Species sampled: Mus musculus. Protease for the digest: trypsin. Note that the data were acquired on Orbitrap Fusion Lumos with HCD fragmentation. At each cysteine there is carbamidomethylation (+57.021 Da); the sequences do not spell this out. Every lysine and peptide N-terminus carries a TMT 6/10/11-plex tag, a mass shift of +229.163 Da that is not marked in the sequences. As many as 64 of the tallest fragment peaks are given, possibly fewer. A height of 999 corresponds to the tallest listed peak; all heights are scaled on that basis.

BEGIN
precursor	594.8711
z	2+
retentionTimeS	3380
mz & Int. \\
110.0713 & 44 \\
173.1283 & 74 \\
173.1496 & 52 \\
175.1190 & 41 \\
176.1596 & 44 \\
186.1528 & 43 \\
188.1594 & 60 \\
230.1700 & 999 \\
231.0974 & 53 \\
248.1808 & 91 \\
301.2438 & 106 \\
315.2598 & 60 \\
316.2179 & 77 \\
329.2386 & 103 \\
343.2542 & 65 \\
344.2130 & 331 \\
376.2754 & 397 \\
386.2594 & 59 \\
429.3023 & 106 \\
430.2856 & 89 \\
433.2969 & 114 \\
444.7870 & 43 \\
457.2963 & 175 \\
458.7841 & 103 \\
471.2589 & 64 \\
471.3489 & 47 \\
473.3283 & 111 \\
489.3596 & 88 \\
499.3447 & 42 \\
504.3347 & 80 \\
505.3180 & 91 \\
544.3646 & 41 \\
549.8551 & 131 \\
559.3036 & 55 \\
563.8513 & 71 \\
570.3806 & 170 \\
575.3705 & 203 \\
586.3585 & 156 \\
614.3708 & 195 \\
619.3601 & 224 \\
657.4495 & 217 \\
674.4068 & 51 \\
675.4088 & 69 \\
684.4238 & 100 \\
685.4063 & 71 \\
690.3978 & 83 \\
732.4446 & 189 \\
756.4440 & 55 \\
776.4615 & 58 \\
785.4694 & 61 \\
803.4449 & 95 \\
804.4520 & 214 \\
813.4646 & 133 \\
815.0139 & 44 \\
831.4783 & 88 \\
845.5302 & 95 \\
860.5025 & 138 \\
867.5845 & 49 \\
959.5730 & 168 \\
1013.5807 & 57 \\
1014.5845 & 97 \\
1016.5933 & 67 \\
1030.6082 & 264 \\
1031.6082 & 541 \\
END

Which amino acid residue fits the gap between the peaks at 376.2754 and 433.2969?
Gap: 57.0215 | Match: glycine (G) | Residue mass: 57.0215

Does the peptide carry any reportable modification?
The answer is no.

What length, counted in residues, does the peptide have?
The peptide has 8 residues.

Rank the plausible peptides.
VGLDAAGK
Estimated confidence: 99%
Alternative assignments: none found

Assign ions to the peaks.
230.1700 = tag ion, 301.2438 = a1, 329.2386 = b1, 376.2754 = y1, 386.2594 = b2, 433.2969 = y2, 471.3489 = a3, 499.3447 = b3, 504.3347 = y3, 575.3705 = y4, 586.3585 = parent-NH3++, 614.3708 = b4, 685.4063 = b5, 690.3978 = y5, 756.4440 = b6, 785.4694 = y6-H2O, 813.4646 = b7, 860.5025 = y7